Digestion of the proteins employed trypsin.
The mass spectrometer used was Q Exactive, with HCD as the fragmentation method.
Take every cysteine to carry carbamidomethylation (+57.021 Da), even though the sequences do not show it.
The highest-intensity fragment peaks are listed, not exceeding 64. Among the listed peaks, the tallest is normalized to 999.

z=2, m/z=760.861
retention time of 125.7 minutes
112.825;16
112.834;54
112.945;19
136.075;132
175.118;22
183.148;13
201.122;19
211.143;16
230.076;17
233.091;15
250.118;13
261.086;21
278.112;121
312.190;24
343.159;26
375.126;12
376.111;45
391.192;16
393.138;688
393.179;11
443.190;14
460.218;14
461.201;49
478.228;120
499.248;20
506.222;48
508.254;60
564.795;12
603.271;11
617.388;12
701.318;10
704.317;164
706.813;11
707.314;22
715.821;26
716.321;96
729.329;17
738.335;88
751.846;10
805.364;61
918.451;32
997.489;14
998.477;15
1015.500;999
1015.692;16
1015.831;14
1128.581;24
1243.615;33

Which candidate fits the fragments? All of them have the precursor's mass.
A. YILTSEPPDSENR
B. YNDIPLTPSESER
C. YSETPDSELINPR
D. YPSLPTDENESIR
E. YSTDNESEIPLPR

Answer: B
Matches (b and y ions) = 1 for A, 14 for B, 1 for C, 1 for D and 1 for E.

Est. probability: 98%
Matched peaks: 175.118 [y1], 391.192 [y3], 704.317 [y6], 805.364 [y7], 918.451 [y8], 1015.500 [y9], 508.254 [y9²⁺], 1128.581 [y10], 564.795 [y10²⁺], 1243.615 [y11], 278.112 [b2], 393.138 [b3], 506.222 [b4], 603.271 [b5], 997.489 [y9-H2O], 998.477 [y9-NH3], 499.248 [y9-H2O²⁺], 261.086 [b2-NH3], 375.126 [b3-H2O], 376.111 [b3-NH3], 250.118 [a2], 478.228 [a4], 183.148 [internal-IP-CO], 211.143 [internal-IP], 230.076 [internal-ND], 312.190 [internal-PLT], 343.159 [internal-NDI], 136.075 [Y immonium]